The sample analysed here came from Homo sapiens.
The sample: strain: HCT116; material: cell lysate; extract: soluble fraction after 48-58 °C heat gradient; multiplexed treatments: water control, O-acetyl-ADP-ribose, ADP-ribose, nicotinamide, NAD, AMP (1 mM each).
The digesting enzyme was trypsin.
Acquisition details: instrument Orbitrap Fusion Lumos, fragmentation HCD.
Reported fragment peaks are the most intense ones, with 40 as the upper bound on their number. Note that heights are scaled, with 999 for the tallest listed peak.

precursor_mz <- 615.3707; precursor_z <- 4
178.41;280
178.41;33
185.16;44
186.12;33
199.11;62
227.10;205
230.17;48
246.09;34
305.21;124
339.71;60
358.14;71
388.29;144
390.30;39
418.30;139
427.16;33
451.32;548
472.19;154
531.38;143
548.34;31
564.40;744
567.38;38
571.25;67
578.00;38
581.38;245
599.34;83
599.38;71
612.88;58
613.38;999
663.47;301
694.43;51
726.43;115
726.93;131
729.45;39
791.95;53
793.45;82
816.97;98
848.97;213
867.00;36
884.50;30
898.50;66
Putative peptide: (+304.21)-ILM(+15.99)DK(+304.21)PEMNVVLK(+304.21)
Certainty: almost certain
Modified residues: a TMTpro tag on the N-terminus, oxidation on M3, a TMTpro tag on K5 and a TMTpro tag on K13
Molecular formula: C92[13C]21H195N19[15N]6O29S2
Monoisotopic mass: 2457.4521 Da
Precursor error: +0.7 ppm
Cleavages seen: 10 of 12
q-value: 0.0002
From protein: Puromycin-sensitive aminopeptidase (NPEPPS, P55786)
Order not fixed by the main ion series: M3-D4, P6-E7
Explained peaks: 199.11 is int. PE-CO, 227.10 is int. PE, 246.09 is int. MN, 305.21 is tag ion, 358.14 is int. PEM, 390.30 is a1, 418.30 is b1, 451.32 is y1, 472.19 is int. PEMN, 531.38 is b2, 548.34 is int. DK(+304.21), 564.40 is y2, 571.25 is int. PEMNV, 613.38 is b5++, 663.47 is y3, 726.43 is b7++, 726.93 is b7++ 13C, 729.45 is b4-CH4SO, 791.95 is b8++, 793.45 is b4, 848.97 is b9++, 898.50 is b10++